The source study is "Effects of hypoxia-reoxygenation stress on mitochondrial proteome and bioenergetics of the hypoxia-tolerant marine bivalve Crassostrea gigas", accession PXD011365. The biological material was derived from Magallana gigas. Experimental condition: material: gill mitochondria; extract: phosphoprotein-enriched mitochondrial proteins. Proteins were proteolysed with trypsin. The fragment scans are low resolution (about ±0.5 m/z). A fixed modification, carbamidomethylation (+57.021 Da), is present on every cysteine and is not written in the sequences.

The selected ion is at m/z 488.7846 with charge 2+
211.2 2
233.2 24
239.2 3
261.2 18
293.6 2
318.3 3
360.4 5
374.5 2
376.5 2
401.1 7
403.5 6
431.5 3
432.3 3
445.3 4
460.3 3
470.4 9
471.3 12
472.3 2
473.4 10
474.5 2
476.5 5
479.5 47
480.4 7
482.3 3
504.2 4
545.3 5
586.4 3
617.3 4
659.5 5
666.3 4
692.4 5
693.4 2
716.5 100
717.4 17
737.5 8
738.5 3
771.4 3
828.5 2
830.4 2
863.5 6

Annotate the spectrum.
[(233.2, "a2"), (261.2, "y2 or b2"), (318.3, "b3"), (360.4, "y3"), (473.4, "y4"), (474.5, "y4 13C"), (479.5, "parent-18(2+)"), (504.2, "b4"), (617.3, "b5"), (659.5, "y5"), (716.5, "y6"), (717.4, "y6 13C"), (830.4, "b7"), (863.5, "y7")]

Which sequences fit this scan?
LFGWIVNK
How sure: 99%
Alternatives: n/a

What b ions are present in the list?
b3, b4, b5 and b7.